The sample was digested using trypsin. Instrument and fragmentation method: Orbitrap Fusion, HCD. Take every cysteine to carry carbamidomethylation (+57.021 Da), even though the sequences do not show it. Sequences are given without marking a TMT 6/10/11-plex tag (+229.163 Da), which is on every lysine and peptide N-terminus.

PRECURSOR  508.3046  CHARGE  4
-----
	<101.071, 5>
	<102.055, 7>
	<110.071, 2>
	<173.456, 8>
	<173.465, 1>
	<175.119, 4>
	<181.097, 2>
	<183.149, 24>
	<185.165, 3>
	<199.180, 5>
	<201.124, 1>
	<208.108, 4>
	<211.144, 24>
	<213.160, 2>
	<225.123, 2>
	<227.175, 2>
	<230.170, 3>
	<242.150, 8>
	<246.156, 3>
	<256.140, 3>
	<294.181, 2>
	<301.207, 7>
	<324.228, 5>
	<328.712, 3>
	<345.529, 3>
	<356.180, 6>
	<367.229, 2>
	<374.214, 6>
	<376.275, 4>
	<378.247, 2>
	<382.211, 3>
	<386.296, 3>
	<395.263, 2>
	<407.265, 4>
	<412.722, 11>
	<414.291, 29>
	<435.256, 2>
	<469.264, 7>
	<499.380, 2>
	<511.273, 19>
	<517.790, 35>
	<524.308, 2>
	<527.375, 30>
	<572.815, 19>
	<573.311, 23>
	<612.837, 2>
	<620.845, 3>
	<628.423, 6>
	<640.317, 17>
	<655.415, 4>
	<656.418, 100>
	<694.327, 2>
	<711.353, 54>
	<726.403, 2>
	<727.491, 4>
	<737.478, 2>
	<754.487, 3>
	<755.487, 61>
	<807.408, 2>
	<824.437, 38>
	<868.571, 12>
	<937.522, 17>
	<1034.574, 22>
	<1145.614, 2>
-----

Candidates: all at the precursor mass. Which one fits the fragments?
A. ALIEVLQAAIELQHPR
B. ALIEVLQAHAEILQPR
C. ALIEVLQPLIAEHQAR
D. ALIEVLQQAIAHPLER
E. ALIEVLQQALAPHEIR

Choice C (ALIEVLQPLIAEHQAR). Matched b and y ions: 10 for A, 10 for B, 21 for C, 10 for D and 10 for E.

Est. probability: 0.99
Assignments: y1+ 175.119; y2+ 246.156; y3+ 374.214; y4+ 511.273; y4++ 256.140; y5+ 640.317; y6+ 711.353; y6++ 356.180; y7+ 824.437; y7++ 412.722; y8+ 937.522; y8++ 469.264; y9+ 1034.574; y9++ 517.790; y9+++ 345.529; b1+ 301.207; b2+ 414.291; b3+ 527.375; b4+ 656.418; b5+ 755.487; b6+ 868.571; y6-NH3+ 694.327; y7-NH3+ 807.408; y10-NH3+ 1145.614; y10-H2O++ 572.815; y10-NH3++ 573.311; b5-H2O+ 737.478; a2+ 386.296; a3+ 499.380; a4+ 628.423; a5+ 727.491; int PL-CO 183.149; int VL-CO 185.165; int LI-CO 199.180; int PL 211.144; int VL 213.160; int LI 227.175; int LQ 242.150; int PLI 324.228; int PLIA 395.263; int PLIAE 524.308; imm Q 101.071; imm E 102.055; imm H 110.071; cleaved tag 230.170